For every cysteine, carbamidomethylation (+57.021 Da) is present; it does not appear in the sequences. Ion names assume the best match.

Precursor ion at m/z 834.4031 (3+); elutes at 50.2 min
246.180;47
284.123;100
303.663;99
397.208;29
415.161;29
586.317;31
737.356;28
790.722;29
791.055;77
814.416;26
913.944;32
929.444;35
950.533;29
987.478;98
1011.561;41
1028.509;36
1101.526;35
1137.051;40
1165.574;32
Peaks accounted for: y2 +VK (246.18), y6 (586.32), y8 +DL (814.42), y9 +D (929.44), y10 +V (1028.51), y11 +H (1165.57), y17^2 (913.94), y18^2 +F (987.48), y20^2 +DL (1101.53), y21^2 +A (1137.05), y22^3 +P (790.72), b4 (415.16), b13^2 (737.36), PAD internal (284.12), PADL internal (397.21), y22^3+i (791.06)
Sequence: MPADLFAEFEGKHVDDLPAGDVK - 99%
PTMs: none
Formula: C112H169N27O36S
Theoretical neutral mass: 2500.1944 Da
Intensity explained: 81%
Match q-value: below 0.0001
Order taken from the database: A7-K12, D16-L17, P18-D21, V22-K23

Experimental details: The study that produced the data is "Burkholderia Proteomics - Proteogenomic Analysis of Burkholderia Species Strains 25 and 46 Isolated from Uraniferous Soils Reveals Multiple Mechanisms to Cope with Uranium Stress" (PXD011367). Sample: Burkholderia sp. H5.7(2011). Protein digestion was performed with trypsin. Acquisition instrument: Q Exactive.